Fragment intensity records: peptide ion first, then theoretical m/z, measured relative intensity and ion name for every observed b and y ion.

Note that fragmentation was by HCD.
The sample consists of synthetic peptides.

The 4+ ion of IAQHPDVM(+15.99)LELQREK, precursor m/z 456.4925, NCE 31
[147.113,0.09] y1+
[185.128,0.10] b2+
[225.627,0.01] b4++
[276.155,0.02] y2+
[280.661,0.01] y4++
[313.187,0.01] b3+
[337.203,0.10] y5++
[381.201,0.03] b7++
[401.725,0.04] y6++
[432.257,0.08] y3+
[450.246,0.04] b4+
[454.718,0.06] b8++
[458.267,0.07] y7++
[458.575,0.13] y11+++
[504.261,0.33] y12+++
[511.260,0.01] b9++
[531.784,0.05] y8++
[546.947,0.01] y13+++
[559.619,0.04] b14+++
[560.315,0.24] y4+
[570.626,0.49] y14+++
[581.318,0.11] y9++
[632.324,0.01] b11++
[638.832,0.08] y10++
[662.326,0.01] b6+
[673.399,0.38] y5+
[687.358,1.00] y11++
[755.888,0.31] y12++
[761.394,0.03] b7+
[802.442,0.21] y6+
[908.429,0.06] b8+
[915.526,0.14] y7+
[1062.561,0.02] y8+
[1161.630,0.01] y9+
[1276.657,0.01] y10+

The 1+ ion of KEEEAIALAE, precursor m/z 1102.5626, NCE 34
[148.060,0.02] y1+
[219.098,0.05] y2+
[258.145,0.22] b2+
[332.182,0.02] y3+
[387.187,0.20] b3+
[403.219,0.02] y4+
[516.230,0.22] b4+
[587.267,0.71] b5+
[700.351,0.82] b6+
[771.388,1.00] b7+
[884.472,0.47] b8+
[955.509,0.24] b9+

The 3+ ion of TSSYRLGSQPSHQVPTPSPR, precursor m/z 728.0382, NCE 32
[175.119,0.06] y1+
[272.172,0.07] y2+
[456.257,0.06] y4+
[509.775,0.11] y9++
[601.817,0.13] y11++
[651.315,0.28] b12++
[654.357,1.00] y6+
[708.367,0.04] b6+
[715.345,0.70] b13++
[753.425,0.27] y7+
[764.879,0.45] b14++
[765.389,0.24] b7+
[852.421,0.04] b8+
[863.929,0.05] b16++
[881.484,0.26] y8+
[980.480,0.23] b9+
[1018.543,0.07] y9+
[1105.575,0.03] y10+
[1164.564,0.14] b11+
[1202.628,0.04] y11+
[1301.623,0.06] b12+

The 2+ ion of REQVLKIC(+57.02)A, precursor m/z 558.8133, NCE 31
[250.086,1.00] y2+
[286.151,0.05] b2+
[363.170,0.08] y3+
[414.210,0.13] b3+
[434.274,0.35] b7++
[491.265,0.10] y4+
[513.278,0.35] b4+
[514.289,0.16] b8++

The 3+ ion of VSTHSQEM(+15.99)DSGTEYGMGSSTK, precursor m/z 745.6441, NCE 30
[147.113,0.10] y1+
[187.108,0.08] b2+
[248.160,0.10] y2+
[335.193,0.12] y3+
[422.225,0.06] y4+
[425.214,0.09] b4+
[458.695,0.11] b8++
[479.246,0.38] y5+
[512.246,0.07] b5+
[516.209,0.13] b9++
[559.245,0.07] y11++
[559.725,0.12] b10++
[588.235,0.08] b11++
[610.286,0.19] y6+
[638.759,0.09] b12++
[640.305,0.14] b6+
[667.308,1.00] y7+
[703.280,0.06] b13++
[769.348,0.20] b7+
[830.371,0.79] y8+
[916.383,0.10] b8+
[959.414,0.39] y9+
[1031.410,0.14] b9+
[1060.462,0.15] y10+
[1117.483,0.27] y11+
[1175.463,0.10] b11+
[1204.515,0.08] y12+
[1319.542,0.09] y13+
[1405.554,0.05] b13+

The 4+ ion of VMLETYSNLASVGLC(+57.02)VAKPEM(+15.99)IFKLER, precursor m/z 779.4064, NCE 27
[175.119,0.21] y1+
[231.116,1.00] b2+
[344.200,0.26] b3+
[473.243,0.22] b4+
[546.290,0.07] y13+++
[574.291,0.10] b5+
[583.984,0.07] y14+++
[602.992,0.11] y15+++
[653.863,0.09] y10++
[688.704,0.26] y18+++
[689.382,0.38] y11++
[726.399,0.21] y19+++
[737.354,0.13] b6+
[738.916,0.13] y12++
[764.413,0.25] y20+++
[793.424,0.34] y21+++
[818.931,0.25] y13++
[875.473,0.30] y14++
[881.461,0.38] y23+++
[903.984,0.73] y15++
[924.475,0.19] y24+++
[953.518,0.22] y16++
[962.170,0.16] y25+++
[997.034,0.54] y17++
[1032.553,0.64] y18++
[1189.632,0.22] y21++

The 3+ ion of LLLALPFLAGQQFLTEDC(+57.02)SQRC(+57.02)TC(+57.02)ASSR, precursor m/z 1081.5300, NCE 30
[175.119,0.02] y1+
[227.175,0.17] b2+
[340.259,0.18] b3+
[411.297,0.42] b4+
[524.381,0.09] b5+
[686.779,0.01] y11++
[768.502,0.02] b7+
[859.338,0.01] y14++
[989.414,0.02] y16++
[1117.473,0.01] y18++
[1145.984,0.15] y19++
[1181.502,0.14] y20++
[1238.044,0.07] y21++
[1311.578,0.04] y22++
[1360.105,1.00] y23++
[1372.552,0.02] y11+
[1416.647,0.07] y24++
[1452.165,0.07] y25++
[1508.707,0.03] y26++

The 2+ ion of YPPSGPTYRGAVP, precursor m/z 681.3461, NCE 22
[116.071,0.10] y1+
[215.139,0.04] y2+
[261.123,0.45] b2+
[358.176,0.02] b3+
[445.208,0.04] b4+
[499.299,0.01] y5+
[502.230,0.04] b5+
[551.288,0.31] y11++
[574.280,0.04] b11++
[599.814,0.81] y12++
[623.814,1.00] b12++
[860.462,0.06] y8+
[863.393,0.01] b8+
[917.484,0.06] y9+
[1004.516,0.04] y10+
[1101.569,0.69] y11+
[1147.553,0.03] b11+
[1246.621,0.09] b12+

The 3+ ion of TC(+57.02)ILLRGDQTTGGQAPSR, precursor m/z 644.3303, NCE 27
[175.119,0.02] y1+
[180.106,0.01] y3++
[262.086,0.40] b2+
[262.151,0.01] y2+
[308.164,0.01] y6++
[336.675,0.01] y7++
[359.204,0.09] y3+
[375.170,0.12] b3+
[379.223,0.02] b6++
[387.199,0.04] y8++
[430.241,0.09] y4+
[437.723,0.01] y9++
[465.247,0.01] b8++
[488.254,0.04] b4+
[529.277,0.05] b9++
[558.299,0.02] y5+
[579.800,0.05] b10++
[587.776,0.01] y12++
[615.321,0.11] y6+
[630.324,0.01] b11++
[658.835,0.01] b12++
[665.827,0.10] y13++
[672.342,0.39] y7+
[722.369,0.25] y14++
[751.375,0.02] b14++
[757.439,0.03] b6+
[773.390,0.21] y8+
[778.911,0.63] y15++
[786.894,0.02] b15++
[814.460,0.01] b7+
[835.453,1.00] y16++
[874.438,0.07] y9+
[915.468,0.06] y17++
[929.487,0.05] b8+
[1002.496,0.03] y10+
[1057.546,0.06] b9+
[1158.594,0.04] b10+
[1174.545,0.02] y12+
[1259.641,0.01] b11+

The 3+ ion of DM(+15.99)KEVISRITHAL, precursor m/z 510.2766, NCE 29
[132.102,1.00] y1+
[203.139,0.44] y2+
[263.070,0.15] b2+
[340.198,0.08] y3+
[441.246,0.06] y4+
[455.777,0.09] y8++
[505.311,0.16] y9++
[520.207,0.05] b4+
[554.330,0.06] y5+
[569.833,0.45] y10++
[595.316,0.19] b10++
[633.880,0.79] y11++
[663.845,0.60] b11++
[797.463,0.08] y7+

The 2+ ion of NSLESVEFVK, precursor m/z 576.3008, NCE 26
[147.113,0.10] y1+
[202.082,0.49] b2+
[246.181,0.05] y2+
[315.166,0.32] b3+
[393.250,0.11] y3+
[419.221,0.01] y7++
[444.209,0.07] b4+
[475.763,0.05] y8++
[519.279,0.03] y9++
[522.292,0.13] y4+
[531.241,0.01] b5+
[621.361,0.11] y5+
[630.309,0.01] b6+
[708.393,0.62] y6+
[759.352,0.01] b7+
[837.435,1.00] y7+
[906.420,0.01] b8+
[950.519,0.58] y8+
[1005.489,0.01] b9+
[1037.551,0.07] y9+

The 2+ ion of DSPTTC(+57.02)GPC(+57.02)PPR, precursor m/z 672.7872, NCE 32
[175.119,0.13] y1+
[203.066,0.06] b2+
[272.172,0.15] y2+
[369.224,0.54] y3+
[401.167,0.05] b4+
[422.184,0.07] y7++
[472.707,0.04] y8++
[502.214,0.05] b5+
[571.758,1.00] y10++
[626.308,0.36] y5+
[683.329,0.81] y6+
[843.360,0.75] y7+
[944.408,0.61] y8+
[1045.455,0.40] y9+
[1142.508,0.17] y10+

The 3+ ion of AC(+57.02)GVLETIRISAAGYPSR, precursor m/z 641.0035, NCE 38
[175.119,0.35] y1+
[232.075,0.29] b2+
[262.151,0.02] y2+
[289.096,0.31] b3+
[359.204,0.13] y3+
[388.165,0.02] b4+
[522.267,0.02] y4+
[539.294,0.08] y10++
[579.289,0.08] y5+
[595.836,0.08] y11++
[646.359,0.27] y12++
[650.326,0.09] y6+
[710.881,0.36] y13++
[721.363,0.09] y7+
[767.423,0.76] y14++
[808.395,0.19] y8+
[816.957,0.13] y15++
[845.468,1.00] y16++
[921.479,0.18] y9+
[925.483,0.02] y17++